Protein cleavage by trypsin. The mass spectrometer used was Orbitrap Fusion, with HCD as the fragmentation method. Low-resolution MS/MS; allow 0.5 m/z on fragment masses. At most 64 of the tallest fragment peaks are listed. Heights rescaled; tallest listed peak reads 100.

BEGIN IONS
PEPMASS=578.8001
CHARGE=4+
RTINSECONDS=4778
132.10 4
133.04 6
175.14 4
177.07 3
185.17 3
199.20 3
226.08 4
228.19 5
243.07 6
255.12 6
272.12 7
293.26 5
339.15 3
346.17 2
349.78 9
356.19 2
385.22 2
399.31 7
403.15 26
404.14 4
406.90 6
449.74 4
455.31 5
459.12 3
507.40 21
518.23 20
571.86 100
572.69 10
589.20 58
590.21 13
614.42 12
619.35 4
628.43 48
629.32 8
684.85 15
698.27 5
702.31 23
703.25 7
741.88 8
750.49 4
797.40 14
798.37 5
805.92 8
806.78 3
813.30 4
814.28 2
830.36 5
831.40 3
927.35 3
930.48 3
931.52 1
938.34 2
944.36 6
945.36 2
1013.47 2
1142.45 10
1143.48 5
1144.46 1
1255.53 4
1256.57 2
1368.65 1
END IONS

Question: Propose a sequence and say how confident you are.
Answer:
#1 SRGFHLVTDEILNQLADMPR (confidence 0.99)

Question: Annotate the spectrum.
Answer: 175.14 -> y1+ | 226.08 -> b2-H2O+ | 255.12 -> y2-NH3+ | 272.12 -> y2+ | 293.26 -> b5++ | 349.78 -> b6++ | 385.22 -> y3-H2O+ | 399.31 -> b7++ | 403.15 -> y3+ | 404.14 -> y3+ 13C | 449.74 -> b8++ | 507.40 -> b9++ | 518.23 -> y4+ | 571.86 -> b10++ | 589.20 -> y5+ | 590.21 -> y5+ 13C | 619.35 -> b11-H2O++ | 628.43 -> b11++ | 684.85 -> b12++ | 698.27 -> b6+ | 702.31 -> y6+ | 703.25 -> y6+ 13C | 741.88 -> b13++ | 797.40 -> b7+ | 798.37 -> b7+ 13C | 805.92 -> b14++ | 813.30 -> y7-NH3+ | 814.28 -> y7-NH3+ 13C | 830.36 -> y7+ | 831.40 -> y7+ 13C | 927.35 -> y8-NH3+ | 944.36 -> y8+ | 945.36 -> y8+ 13C | 1013.47 -> b9+ | 1142.45 -> b10+ | 1143.48 -> b10+ 13C | 1255.53 -> b11+ | 1256.57 -> b11+ 13C | 1368.65 -> b12+

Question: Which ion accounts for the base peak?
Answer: That's b10++ at m/z 571.86, in other words the first 10 residues (SRGFHLVTDE), charge 2+.

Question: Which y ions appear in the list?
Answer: y1, y2, y3, y4, y5, y6, y7 and y8.